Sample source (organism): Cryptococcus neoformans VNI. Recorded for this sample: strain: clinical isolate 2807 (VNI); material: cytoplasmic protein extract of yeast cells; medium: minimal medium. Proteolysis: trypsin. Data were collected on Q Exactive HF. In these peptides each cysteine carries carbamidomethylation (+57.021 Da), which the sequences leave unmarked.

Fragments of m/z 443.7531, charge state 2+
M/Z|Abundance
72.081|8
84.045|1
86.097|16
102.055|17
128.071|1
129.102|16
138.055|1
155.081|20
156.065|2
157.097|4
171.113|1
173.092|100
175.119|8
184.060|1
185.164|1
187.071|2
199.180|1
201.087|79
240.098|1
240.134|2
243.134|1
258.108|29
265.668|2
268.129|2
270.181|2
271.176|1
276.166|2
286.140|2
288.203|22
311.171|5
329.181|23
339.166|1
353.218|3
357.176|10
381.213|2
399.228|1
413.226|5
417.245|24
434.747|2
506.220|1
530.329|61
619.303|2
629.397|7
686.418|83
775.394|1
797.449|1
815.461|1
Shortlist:
1) AEGVIEIR, 99%
Modifications: none
Bonds covered: 7 of 7
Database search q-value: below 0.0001
Source protein: 40S ribosomal protein S3 (CNAG_00116, J9VD88)
Residues: 217-224
Protein's organism: Cryptococcus neoformans
Precursor neutral mass: 885.492 Da
Peak annotations: 72.08 [immonium V], 84.05 [immonium E-H2O], 86.10 [immonium L/I], 102.06 [immonium E], 129.10 [internal GV-CO], 157.10 [internal GV], 173.09 [a2], 175.12 [y1], 187.07 [internal EG], 201.09 [b2], 240.10 [b3-H2O], 243.13 [internal IE], 258.11 [b3], 265.67 [y4^2], 268.13 [internal EGV-H2O], 271.18 [y2-NH3], 286.14 [internal EGV], 288.20 [y2], 329.18 [a4], 339.17 [b4-H2O], 357.18 [b4], 417.25 [y3], 434.75 [p-H2O^2], 530.33 [y4], 629.40 [y5], 686.42 [y6], 797.45 [y7-H2O], 815.46 [y7]
Probable co-eluting peptide: IGVLDDTR (2+), giving 171.11 [b2], 270.18 [b3], 276.17 [y2], 506.22 [y4], 619.30 [y5], 775.39 [y7]